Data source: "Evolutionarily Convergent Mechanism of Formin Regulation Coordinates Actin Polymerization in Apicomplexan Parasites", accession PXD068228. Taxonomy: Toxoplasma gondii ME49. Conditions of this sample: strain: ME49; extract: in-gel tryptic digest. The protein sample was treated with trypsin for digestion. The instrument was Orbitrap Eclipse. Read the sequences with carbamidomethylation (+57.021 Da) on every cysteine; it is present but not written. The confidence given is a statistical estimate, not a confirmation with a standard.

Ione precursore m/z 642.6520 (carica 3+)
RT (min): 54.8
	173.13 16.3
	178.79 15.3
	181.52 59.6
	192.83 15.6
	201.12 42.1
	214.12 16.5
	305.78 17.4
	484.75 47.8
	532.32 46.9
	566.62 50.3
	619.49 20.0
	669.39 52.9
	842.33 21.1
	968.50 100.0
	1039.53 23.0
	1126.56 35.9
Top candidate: DLPSQTSASAPSDHPLFR
Confidence: 90%
PTMs: none
Formula: C83H128N24O29
Monoisotopic mass: 1924.9279 Da
Precursor mass error: +3.3 ppm
Intensity explained: 69%
Bond coverage: 6 of 17
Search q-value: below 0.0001
Protein match: Uncharacterized protein (TGME49_286230, S8GGR3)
Residues: 309-326
Protein's organism: Toxoplasma gondii
Observed mass: 1924.934 Da
Order not fixed by the main ion series: D1-L2, P3-A8, P11-D13, P15-R18
What each peak is: 201.12 [a2], 484.75 [y8 2+], 532.32 [y4], 566.62 [y16 3+], 669.39 [y5], 968.50 [y8], 1039.53 [y9], 1126.56 [y10]